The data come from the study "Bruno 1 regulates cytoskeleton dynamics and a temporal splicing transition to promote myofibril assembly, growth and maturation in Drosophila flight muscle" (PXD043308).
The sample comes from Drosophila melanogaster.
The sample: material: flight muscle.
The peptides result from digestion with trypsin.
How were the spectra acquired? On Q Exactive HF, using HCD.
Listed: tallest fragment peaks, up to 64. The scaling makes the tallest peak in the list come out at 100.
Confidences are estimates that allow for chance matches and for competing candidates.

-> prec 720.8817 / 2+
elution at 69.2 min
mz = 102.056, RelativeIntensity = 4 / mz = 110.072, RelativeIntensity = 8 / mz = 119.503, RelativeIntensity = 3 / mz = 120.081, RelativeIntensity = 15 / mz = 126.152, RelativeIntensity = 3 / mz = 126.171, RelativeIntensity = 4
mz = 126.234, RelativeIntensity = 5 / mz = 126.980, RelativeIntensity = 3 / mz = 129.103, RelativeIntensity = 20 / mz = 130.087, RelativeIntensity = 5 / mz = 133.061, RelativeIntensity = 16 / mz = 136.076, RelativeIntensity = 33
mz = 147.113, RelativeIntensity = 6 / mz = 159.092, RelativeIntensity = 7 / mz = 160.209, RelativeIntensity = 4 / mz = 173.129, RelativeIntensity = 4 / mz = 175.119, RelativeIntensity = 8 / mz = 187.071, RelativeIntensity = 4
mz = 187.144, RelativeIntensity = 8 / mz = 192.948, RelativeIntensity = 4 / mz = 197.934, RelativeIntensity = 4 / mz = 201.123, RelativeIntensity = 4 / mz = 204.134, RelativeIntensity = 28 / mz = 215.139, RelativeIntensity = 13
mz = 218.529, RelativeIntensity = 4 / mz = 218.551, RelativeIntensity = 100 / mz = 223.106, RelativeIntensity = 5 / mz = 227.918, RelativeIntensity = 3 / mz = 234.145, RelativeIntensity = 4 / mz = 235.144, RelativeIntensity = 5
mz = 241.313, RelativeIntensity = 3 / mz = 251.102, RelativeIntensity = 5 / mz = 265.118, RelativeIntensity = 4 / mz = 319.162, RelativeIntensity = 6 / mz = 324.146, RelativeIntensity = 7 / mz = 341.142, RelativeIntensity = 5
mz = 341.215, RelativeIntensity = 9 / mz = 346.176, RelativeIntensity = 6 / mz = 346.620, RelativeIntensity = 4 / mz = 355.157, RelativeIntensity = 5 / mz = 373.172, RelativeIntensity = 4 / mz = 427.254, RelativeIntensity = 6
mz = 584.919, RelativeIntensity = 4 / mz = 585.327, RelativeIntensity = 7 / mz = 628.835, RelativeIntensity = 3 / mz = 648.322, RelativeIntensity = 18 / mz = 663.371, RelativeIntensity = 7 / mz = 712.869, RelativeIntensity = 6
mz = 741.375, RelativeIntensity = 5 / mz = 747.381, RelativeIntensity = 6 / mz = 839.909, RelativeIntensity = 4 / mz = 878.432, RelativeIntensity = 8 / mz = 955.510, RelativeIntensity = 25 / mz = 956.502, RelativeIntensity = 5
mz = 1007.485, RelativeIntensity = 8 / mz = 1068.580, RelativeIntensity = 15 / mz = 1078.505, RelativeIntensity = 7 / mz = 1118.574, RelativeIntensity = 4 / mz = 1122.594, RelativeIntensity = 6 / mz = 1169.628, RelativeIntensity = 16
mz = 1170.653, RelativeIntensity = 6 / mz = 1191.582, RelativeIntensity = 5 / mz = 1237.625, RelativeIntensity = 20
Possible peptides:
  DGVTLTLSTLVDGK, carrying a sodium ion in place of a proton (+21.982 Da) at an undetermined site (good, 90%)
Source protein: Voltage-dependent anion-selective channel (porin, Q94920) | Species: Drosophila melanogaster | Measured neutral mass: 1439.749 Da
Interpreted peaks: y1 +K (147.113); y2 +G (204.134); y3 +D[+21.9819] (341.142); y7 (741.375); y9 +TL (955.510); y10 +L (1068.580); y11 +T (1169.628); y11^2 (585.327); y13^2 +GV (663.371); b4 (373.172); b12 (1237.625); y1-18 (129.103); y1-17 (130.087); b4-18 (355.157)